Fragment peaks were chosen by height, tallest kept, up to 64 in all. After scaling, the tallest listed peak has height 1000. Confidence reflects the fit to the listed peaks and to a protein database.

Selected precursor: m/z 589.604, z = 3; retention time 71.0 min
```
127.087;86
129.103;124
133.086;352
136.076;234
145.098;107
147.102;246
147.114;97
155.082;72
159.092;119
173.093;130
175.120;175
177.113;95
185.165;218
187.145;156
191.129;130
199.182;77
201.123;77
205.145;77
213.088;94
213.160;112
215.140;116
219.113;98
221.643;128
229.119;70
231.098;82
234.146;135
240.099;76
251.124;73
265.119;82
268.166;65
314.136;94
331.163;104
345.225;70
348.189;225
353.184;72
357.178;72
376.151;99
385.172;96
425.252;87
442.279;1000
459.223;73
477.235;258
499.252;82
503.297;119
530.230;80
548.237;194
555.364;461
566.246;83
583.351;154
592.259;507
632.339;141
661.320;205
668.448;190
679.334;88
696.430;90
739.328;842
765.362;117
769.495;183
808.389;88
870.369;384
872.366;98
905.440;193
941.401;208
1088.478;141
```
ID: ATETYIFAMFDENSK
Confidence: 99%
Modified residues: none | Calculated mass: 1765.7869 Da | Cleavages seen: 11 of 14
Assigned peaks:
147.114	y1+ +K
234.146	y2+ +S
348.189	y3+ +N
477.235	y4+ +E
592.259	y5+ +D
739.328	y6+ +F
870.369	y7+ +M
941.401	y8+ +A
1088.478	y9+ +F
173.093	b2+ +AT
566.246	b5+ +ETY
679.334	b6+ +I
129.103	y1-H2O+
331.163	y3-NH3+
459.223	y4-H2O+
155.082	b2-H2O+
385.172	b4-H2O+
548.237	b5-H2O+
661.320	b6-H2O+
808.389	b7-H2O+
145.098	a2+
213.088	TE-H2O internal
219.113	FA internal
231.098	TE internal
265.119	TY internal
136.076	immonium Y
Likely interfering peptide: LVEQLLSGSATLLPAVR (3+), giving y1+ 175.120, b2+ 213.160, y3+ 345.225, y4+ 442.279, y5+ 555.364, b5+ 583.351, y6+ 668.448, b6+ 696.430, y7+ 769.495

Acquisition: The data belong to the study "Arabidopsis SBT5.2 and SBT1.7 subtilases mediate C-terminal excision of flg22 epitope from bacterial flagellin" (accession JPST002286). Recorded for this sample: organism: Arabidopsis thaliana; strain: Columbia; material: submerged culture medium; genotype: wild type; medium: B5 liquid medium with 1% sucrose; extract: Lys-C/trypsin digest. The proteins underwent trypsin digestion. Fragment spectra were generated by HCD and measured on Q Exactive.